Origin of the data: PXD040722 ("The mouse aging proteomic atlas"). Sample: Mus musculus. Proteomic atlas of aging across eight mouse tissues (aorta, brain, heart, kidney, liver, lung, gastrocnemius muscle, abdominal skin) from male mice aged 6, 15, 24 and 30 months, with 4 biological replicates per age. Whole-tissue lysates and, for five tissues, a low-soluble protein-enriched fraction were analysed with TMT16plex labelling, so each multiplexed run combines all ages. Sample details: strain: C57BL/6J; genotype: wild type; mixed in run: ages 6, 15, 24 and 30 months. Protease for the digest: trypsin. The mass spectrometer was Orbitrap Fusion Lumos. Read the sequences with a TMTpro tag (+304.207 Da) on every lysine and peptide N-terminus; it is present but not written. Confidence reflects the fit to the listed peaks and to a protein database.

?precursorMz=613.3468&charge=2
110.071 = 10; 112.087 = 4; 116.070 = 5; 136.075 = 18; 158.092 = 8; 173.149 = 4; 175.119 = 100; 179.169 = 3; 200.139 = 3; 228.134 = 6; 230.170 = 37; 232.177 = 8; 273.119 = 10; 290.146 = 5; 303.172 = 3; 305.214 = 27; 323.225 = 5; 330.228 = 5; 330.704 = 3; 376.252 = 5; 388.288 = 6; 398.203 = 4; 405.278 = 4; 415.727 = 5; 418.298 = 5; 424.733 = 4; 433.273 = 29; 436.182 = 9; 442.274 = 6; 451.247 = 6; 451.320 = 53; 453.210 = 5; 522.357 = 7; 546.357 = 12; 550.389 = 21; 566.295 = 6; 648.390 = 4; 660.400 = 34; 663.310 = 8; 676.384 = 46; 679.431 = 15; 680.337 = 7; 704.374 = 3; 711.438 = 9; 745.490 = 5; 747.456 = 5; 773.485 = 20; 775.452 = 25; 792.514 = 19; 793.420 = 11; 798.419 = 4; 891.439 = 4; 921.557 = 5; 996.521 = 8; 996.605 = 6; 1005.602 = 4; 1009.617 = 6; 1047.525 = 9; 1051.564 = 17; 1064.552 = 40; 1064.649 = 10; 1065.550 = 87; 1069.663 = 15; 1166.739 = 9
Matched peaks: [(175.119, "y1 +R"), (290.146, "y2 +D"), (453.210, "y3 +Y"), (566.295, "y4 +L"), (680.337, "y5 +N"), (793.420, "y6 +L"), (433.273, "b1 +Q"), (546.357, "b2 +L"), (660.400, "b3 +N"), (773.485, "b4 +L"), (158.092, "y1-NH3"), (273.119, "y2-NH3"), (436.182, "y3-NH3"), (663.310, "y5-NH3"), (405.278, "a1"), (745.490, "a4"), (112.087, "immonium R-NH3"), (136.075, "immonium Y"), (305.214, "cleaved tag")]
Putative peptide: QLNLYDR
How sure: almost certain
Monoisotopic mass: 1224.6787 Da
Mass error: +0.3 ppm
Matched intensity: 36%
Protein match: Succinate dehydrogenase assembly factor 2, mitochondrial (Sdhaf2, Q8C6I2)
Location: 99-105